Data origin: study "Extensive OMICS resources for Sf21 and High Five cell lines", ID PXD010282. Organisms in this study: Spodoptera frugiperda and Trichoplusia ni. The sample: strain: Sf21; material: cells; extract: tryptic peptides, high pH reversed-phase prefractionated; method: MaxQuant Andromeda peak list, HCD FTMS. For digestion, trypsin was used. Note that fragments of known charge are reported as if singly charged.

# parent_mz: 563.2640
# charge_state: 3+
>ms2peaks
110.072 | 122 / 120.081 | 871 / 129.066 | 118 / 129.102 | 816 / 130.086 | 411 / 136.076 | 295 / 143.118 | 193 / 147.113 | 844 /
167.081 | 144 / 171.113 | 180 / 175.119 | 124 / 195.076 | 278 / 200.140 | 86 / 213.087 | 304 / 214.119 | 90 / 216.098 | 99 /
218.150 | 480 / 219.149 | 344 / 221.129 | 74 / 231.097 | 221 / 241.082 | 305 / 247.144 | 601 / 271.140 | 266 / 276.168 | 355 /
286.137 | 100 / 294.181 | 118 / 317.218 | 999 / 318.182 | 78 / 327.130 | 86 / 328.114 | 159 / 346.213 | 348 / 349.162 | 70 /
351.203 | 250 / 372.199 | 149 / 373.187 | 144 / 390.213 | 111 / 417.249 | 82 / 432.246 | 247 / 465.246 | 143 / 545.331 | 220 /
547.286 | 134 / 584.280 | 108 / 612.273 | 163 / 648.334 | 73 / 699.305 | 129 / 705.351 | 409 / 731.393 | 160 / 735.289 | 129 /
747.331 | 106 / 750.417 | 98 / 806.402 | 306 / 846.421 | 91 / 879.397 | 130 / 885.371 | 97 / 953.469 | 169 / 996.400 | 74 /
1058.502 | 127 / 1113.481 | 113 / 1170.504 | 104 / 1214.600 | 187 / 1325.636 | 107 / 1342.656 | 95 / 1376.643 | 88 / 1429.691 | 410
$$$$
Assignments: y1 +K = 147.113; y3 +GL = 317.218; y4 +D = 432.246; y5 +L = 545.331; y7 +GE = 731.393; y8 +D = 846.421; y10 +PD = 1058.502; y11 +R = 1214.600; y12 +Q = 1342.656; y13 +S = 1429.691; y1-H2O = 129.102; y1-NH3 = 130.086; y12-NH3 = 1325.636; b2-H2O = 241.082; b3-H2O = 328.114; b5-H2O = 612.273; b9-H2O = 996.400; a2 = 231.097; int(SQR) = 372.199
ID: EESQRPDDGELDGLK (almost certain)
Molecular formula: C68H110N20O30
Monoisotopic mass: 1686.7697 Da
Error: +0.3 ppm
Bonds covered: 10 of 14
Order not fixed by the main ion series: P6-D7, G9-E10, G13-L14